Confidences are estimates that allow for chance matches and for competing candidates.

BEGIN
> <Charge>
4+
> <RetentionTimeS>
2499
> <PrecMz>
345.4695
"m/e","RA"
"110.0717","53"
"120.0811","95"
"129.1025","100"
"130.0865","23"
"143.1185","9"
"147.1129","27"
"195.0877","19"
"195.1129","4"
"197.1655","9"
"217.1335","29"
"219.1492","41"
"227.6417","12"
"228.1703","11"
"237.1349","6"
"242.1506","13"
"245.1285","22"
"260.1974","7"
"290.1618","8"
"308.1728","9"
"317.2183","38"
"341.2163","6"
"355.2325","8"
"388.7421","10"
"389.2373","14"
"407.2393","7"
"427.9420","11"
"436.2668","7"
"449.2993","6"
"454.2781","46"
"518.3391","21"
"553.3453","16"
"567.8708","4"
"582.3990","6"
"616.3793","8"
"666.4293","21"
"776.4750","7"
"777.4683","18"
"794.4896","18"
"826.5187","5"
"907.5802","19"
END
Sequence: PFVKIQLVHGLK (99%)
Modifications: none
Molecular formula: C67H111N17O14
Theoretical neutral mass: 1377.8496 Da
Explained intensity: 86%
Source protein: Synaptotagmin-17 (SYT17, Q9BSW7)
Position in protein: 359-370
Measured neutral mass: 1377.849 Da
What each peak is: 147.1129 (y1) | 260.1974 (y2) | 317.2183 (y3) | 454.2781 (y4) | 227.6417 (y4++) | 553.3453 (y5) | 666.4293 (y6) | 794.4896 (y7) | 907.5802 (y8) | 518.3391 (y9++) | 567.8708 (y10++) | 427.9420 (y11+++) | 245.1285 (b2) | 826.5187 (b7) | 129.1025 (y1-H2O) | 130.0865 (y1-NH3) | 436.2668 (y4-H2O) | 777.4683 (y7-NH3) | 389.2373 (y7-NH3++) | 217.1335 (a2) | 341.2163 (precursor-NH3++++) | 195.0877 (internal HG) | 228.1703 (internal VK) | 237.1349 (internal VH) | 242.1506 (internal IQ) | 308.1728 (internal HGL) | 355.2325 (internal IQL) | 407.2393 (internal LVHG) | 110.0717 (imm. H) | 120.0811 (imm. F)

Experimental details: Organism: Homo sapiens. Ion dissociation was performed by HCD.